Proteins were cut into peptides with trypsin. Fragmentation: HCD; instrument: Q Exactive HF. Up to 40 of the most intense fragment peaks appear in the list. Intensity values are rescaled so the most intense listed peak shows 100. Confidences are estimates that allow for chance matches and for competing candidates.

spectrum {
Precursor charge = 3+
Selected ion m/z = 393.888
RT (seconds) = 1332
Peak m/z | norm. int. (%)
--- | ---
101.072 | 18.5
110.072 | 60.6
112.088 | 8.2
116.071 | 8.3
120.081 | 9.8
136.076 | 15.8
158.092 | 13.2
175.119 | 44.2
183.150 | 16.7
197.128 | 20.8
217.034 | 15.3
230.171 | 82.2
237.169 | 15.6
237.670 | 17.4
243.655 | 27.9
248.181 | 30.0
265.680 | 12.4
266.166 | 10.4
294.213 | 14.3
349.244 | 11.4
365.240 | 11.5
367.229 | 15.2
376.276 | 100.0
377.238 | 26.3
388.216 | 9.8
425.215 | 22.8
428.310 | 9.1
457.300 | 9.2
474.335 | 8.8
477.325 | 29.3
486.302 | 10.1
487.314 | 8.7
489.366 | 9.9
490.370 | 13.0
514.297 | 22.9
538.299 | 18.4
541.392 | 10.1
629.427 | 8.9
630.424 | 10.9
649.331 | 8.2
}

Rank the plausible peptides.
(tmt)-FHQLSYR 99%

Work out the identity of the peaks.
230.171	cleaved tag
110.072	imm(H)
175.119	y1+
377.238	b1+
514.297	b2+
425.215	y3+
101.072	imm(Q)
538.299	y4+
136.076	imm(Y)
158.092	y1-NH3+
349.244	a1+
486.302	a2+
120.081	imm(F)
388.216	parent-NH3+++
112.088	imm(R-NH3)
649.331	y5-NH3+